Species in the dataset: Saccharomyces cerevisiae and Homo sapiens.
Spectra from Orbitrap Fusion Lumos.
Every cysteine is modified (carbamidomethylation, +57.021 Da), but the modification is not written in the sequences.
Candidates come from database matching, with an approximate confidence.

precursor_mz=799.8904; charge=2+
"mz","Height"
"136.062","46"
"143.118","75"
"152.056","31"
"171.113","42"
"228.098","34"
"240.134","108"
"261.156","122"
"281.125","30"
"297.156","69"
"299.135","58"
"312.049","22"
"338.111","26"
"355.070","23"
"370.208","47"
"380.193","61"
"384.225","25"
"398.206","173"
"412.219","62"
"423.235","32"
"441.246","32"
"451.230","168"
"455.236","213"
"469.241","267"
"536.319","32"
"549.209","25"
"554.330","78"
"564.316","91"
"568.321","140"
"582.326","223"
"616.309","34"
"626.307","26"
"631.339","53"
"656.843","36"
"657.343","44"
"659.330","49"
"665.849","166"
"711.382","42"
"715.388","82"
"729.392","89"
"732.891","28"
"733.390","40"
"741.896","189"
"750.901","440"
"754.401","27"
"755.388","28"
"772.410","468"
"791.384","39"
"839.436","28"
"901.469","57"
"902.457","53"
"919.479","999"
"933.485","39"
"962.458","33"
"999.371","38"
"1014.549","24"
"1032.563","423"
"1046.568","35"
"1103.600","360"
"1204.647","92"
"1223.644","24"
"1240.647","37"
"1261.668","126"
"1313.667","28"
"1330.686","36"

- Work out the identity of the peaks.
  [(261.156, "y_2+ +NK"), (455.236, "y_4+ +GH"), (568.321, "y_5+ +L"), (715.388, "y_6+ +F"), (772.410, "y_7+ +G"), (919.479, "y_8+ +F"), (1032.563, "y_9+ +I"), (1103.600, "y_10+ +A"), (1204.647, "y_11+ +T"), (1261.668, "y_12+ +G"), (631.339, "y_12++"), (171.113, "b_2+ +GL"), (338.111, "b_3+ +S[Phospho]"), (755.388, "y_7-NH3+"), (902.457, "y_8-NH3+"), (1330.686, "y_13-H3PO4+"), (665.849, "y_13-H3PO4++"), (240.134, "b_3-H3PO4+"), (297.156, "b_4-H3PO4+"), (469.241, "b_6-H3PO4+"), (549.209, "b_6-H2O+"), (582.326, "b_7-H3PO4+"), (729.392, "b_8-H3PO4+"), (933.485, "b_10-H3PO4+"), (1046.568, "b_11-H3PO4+"), (1240.647, "b_13-H3PO4+"), (143.118, "a_2+"), (750.901, "p-H3PO4++"), (791.384, "p-NH3++")]

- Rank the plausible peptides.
  GLS[Phospho]GTAIFGFLGHNK 0.99

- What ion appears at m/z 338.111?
  For m/z 338.111, the assignment is b_3+: the first 3 residues (GLS), charge 1+.